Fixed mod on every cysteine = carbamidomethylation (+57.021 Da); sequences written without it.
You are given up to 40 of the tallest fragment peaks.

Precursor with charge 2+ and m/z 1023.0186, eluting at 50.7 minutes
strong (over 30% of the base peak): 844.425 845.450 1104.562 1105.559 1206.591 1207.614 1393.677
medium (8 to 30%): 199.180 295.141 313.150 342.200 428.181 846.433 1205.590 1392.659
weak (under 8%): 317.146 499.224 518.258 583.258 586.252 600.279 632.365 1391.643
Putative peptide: LIDPSQWTPYPDTEAALK
Confidence: very likely, 90%
Runners-up: n/a
Molecular formula: C94H141N21O30
Monoisotopic mass: 2044.0153 Da
Share of listed intensity explained: 32%
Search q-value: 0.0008
Protein match: Hydrolase (RAM_44560, A0A9R0UDR1)
Observed mass: 2044.023 Da
Stretches of unproven order: L1-D3, P4-W7, P9-Y10, P11-D12, T13-K18
Peaks accounted for: 632.37 y6 | 844.43 y8 | 1104.56 y10 | 1205.59 y11 | 342.20 b3 | 199.18 a2 | 295.14 int PSQ-H2O | 313.15 int PSQ | 499.22 int PSQW

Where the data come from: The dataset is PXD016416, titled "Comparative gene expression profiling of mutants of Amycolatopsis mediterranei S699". Sample source (organism): Amycolatopsis mediterranei S699. Recorded for this sample: material: cells. Proteolysis was carried out with trypsin. The experiment used Q Exactive as its mass spectrometer.